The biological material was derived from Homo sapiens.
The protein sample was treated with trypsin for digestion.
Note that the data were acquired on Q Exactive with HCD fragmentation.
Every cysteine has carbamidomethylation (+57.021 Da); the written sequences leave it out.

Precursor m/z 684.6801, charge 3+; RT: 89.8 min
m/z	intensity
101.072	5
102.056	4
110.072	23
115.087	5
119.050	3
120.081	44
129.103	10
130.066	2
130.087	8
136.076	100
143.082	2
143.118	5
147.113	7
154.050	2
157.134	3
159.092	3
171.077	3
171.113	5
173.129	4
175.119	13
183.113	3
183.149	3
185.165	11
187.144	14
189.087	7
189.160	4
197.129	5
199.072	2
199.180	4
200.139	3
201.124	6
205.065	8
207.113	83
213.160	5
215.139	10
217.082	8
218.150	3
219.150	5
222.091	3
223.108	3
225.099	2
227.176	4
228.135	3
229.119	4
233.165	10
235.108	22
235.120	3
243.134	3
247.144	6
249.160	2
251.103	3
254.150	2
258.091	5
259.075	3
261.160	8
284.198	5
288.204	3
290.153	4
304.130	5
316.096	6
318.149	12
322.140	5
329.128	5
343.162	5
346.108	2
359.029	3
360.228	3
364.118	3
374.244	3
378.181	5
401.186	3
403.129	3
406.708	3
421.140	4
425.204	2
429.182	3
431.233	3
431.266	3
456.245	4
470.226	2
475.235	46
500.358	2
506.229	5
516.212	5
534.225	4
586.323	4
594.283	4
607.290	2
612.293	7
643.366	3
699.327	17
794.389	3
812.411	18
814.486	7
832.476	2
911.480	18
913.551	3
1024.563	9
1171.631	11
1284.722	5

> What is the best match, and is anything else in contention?
AYSEM(+15.99)GLLFIVLSHPCAK 99%

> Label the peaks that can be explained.
E immonium at 102.06 | H immonium at 110.07 | F immonium at 120.08 | y1-H2O at 129.10 | y1-NH3 at 130.09 | Y immonium at 136.08 | int GL-CO at 143.12 | y1 at 147.11 | int GL at 171.11 | int IV-CO at 185.17 | int SE-CO at 189.09 | int SE-H2O at 199.07 | int LL-CO at 199.18 | y2-H2O at 200.14 | y2-NH3 at 201.12 | int M(+15.99)G at 205.07 | a2 at 207.11 | int IV at 213.16 | int SE at 217.08 | y2 at 218.15 | int YS-CO at 223.11 | int SH at 225.10 | int LL at 227.18 | int LF-CO at 233.17 | b2 at 235.11 | int HP at 235.12 | int YS at 251.10 | int PC at 258.09 | int LF at 261.16 | int GLL at 284.20 | b3-H2O at 304.13 | int M(+15.99)GL at 318.15 | b3 at 322.14 | int PCA at 329.13 | int SEM(+15.99)-H2O at 346.11 | int FIV at 360.23 | int SEM(+15.99) at 364.12 | int LLF at 374.24 | y3 at 378.18 | y7(2+) at 406.71 | int SEM(+15.99)G at 421.14 | int M(+15.99)GLL at 431.23 | int GLLF at 431.27 | y8(2+) at 456.25 | y4 at 475.24 | y10(2+) at 586.32 | y5 at 612.29 | y6 at 699.33 | y7 at 812.41 | y8 at 911.48 | y9 at 1024.56 | y10 at 1171.63 | y11 at 1284.72

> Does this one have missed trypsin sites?
None present.

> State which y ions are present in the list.
y1, y2, y3, y4, y5, y6, y7, y8, y9, y10 and y11.

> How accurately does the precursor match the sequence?
Theoretical m/z = 684.6813, thus error = -1.7 ppm.